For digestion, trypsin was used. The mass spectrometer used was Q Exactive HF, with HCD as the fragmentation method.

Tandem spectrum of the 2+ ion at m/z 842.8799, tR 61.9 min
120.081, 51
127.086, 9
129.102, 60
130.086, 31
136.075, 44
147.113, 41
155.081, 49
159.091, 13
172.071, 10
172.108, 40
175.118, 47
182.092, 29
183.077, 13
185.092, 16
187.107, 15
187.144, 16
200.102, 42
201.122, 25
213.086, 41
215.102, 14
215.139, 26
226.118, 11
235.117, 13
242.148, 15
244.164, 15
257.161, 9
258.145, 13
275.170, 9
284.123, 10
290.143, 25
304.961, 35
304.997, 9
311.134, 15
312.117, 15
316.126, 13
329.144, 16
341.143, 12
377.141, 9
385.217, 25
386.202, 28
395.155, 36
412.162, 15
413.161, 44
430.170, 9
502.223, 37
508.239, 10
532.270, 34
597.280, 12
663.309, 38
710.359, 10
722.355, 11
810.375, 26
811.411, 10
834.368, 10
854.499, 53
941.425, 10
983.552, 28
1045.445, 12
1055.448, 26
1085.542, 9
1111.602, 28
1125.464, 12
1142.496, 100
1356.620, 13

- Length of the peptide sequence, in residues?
  A total of 14 residues.

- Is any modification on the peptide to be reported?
  No, nothing to report.

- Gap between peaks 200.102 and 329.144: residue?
  A residue mass of 129.043, that of glutamate (E), matches the observed gap of 129.042.

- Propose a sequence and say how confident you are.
  - QAETLSNMFMEQQK (confident)

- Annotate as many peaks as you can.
  120.081 imm(F)
129.102 y1-H2O
130.086 y1-NH3
147.113 y1
172.108 a2
182.092 b2-H2O
183.077 b2-NH3
187.144 internal TL-CO
200.102 b2
201.122 internal LS
215.139 internal TL
257.161 y2-H2O
258.145 y2-NH3
275.170 y2
311.134 b3-H2O
312.117 b3-NH3
329.144 b3
385.217 y3-H2O
386.202 y3-NH3
413.161 b4-NH3
532.270 y4
663.309 y5
810.375 y6
834.368 precursor-NH3++
941.425 y7
1125.464 y9-NH3
1142.496 y9
1356.620 y11

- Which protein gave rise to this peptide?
  X-linked lymphocyte-regulated protein 3A (Xlr3a, Q60595), residues 138 to 151.

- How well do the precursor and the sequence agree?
  From the calculated m/z, 842.8871, an error of -8.5 ppm follows.